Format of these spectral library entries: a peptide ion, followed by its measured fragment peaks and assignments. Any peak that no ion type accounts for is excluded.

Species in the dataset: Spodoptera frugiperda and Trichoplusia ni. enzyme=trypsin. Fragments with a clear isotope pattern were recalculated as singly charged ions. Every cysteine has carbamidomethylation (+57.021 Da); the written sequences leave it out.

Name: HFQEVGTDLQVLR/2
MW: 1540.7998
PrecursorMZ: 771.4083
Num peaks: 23
110.072 100 imm(H)
120.081 20 imm(F)
175.119 23 y1
257.140 82 a2
258.109 6 QE internal
276.134 9 FQ internal
285.135 89 b2
395.183 35 b3-H2O
405.177 6 FQE internal
413.194 6 b3
514.242 4 b9++
542.236 13 b4
628.414 38 y5
641.304 6 b5
844.490 5 y7
901.511 40 y8
1000.580 27 y9
1111.613 6 y10-H2O
1129.622 29 y10
1239.674 8 y11-H2O
1240.659 26 y11-NH3
1257.681 49 y11
1404.749 32 y12
Chance of being right: 0.99

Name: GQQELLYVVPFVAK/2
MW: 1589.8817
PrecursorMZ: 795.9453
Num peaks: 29
120.081 14 imm(F)
129.102 13 y1-H2O
130.086 9 y1-NH3
136.076 19 imm(Y)
147.113 18 y1
169.061 14 b2-NH3
186.088 27 b2
201.123 20 y2-NH3
217.133 8 PF-CO internal
218.150 15 y2
240.098 12 QE-H2O internal
245.128 28 PF internal
258.109 25 QE internal
263.139 8 YV internal
277.154 9 LY internal
297.119 10 b3-NH3
314.145 13 b3
317.219 17 y3
344.197 35 VPF internal
371.193 15 QEL internal
376.224 9 LYV internal
415.233 16 PFVA internal
426.162 7 b4-NH3
443.189 8 b4
561.340 100 y5
660.408 21 y6
759.479 13 y7
922.538 23 y8
1035.628 13 y9
Chance of being right: 0.99

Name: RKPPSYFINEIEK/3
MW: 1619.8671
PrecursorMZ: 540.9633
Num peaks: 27
120.081 72 imm(F)
129.102 52 y1-H2O
130.086 37 y1-NH3
136.076 63 imm(Y)
147.113 42 y1
191.632 15 b3++
244.093 36 NE internal
258.145 44 y2-H2O
276.155 32 y2
285.204 17 b2
357.176 41 INE internal
389.240 23 y3
504.245 15 FINE internal
538.346 15 a5
548.330 36 b5-H2O
566.341 20 b5
632.325 48 y5
701.409 100 a6
729.403 29 b6
745.408 43 y6
848.478 84 a7
876.472 40 b7
892.478 31 y7
961.565 24 a8
989.557 17 b8
1103.599 21 b9
1232.644 33 b10
Chance of being right: 0.99

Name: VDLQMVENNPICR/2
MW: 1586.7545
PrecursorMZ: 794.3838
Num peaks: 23
175.119 52 y1
183.149 22 PI-CO internal
187.108 13 a2
201.124 22 DL-CO internal
211.144 20 PI internal
215.103 42 b2
229.117 20 DL internal
242.150 56 LQ internal
328.186 25 b3
335.150 33 y2
357.177 33 DLQ internal
456.248 18 b4
488.218 14 DLQM internal
528.262 18 y4-NH3
545.287 71 y4
659.330 27 y5
773.372 56 y6
902.415 100 y7
1001.484 99 y8
1132.525 100 y9
1242.572 14 y10-H2O
1243.562 16 y10-NH3
1260.585 19 y10
Chance of being right: 0.99

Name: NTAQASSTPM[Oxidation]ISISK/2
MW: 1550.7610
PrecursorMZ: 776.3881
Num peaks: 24
129.102 28 y1-H2O
130.087 11 y1-NH3
147.113 20 y1
188.103 28 a2
198.088 20 b2-H2O
199.071 11 b2-NH3
200.103 26 AQ internal
216.098 100 b2
234.145 25 y2
245.096 13 PM[Oxidation] internal
269.125 22 b3-H2O
270.107 8 b3-NH3
287.134 25 b3
358.178 16 PM[Oxidation]I internal
415.194 9 b4
434.262 27 y4
547.344 8 y5
727.435 34 y7-CH4SO
791.434 46 y7
979.510 10 y9
1002.549 23 y10-CH4SO
1066.546 27 y10
1073.584 23 y11-CH4SO
1137.583 24 y11
Chance of being right: 0.99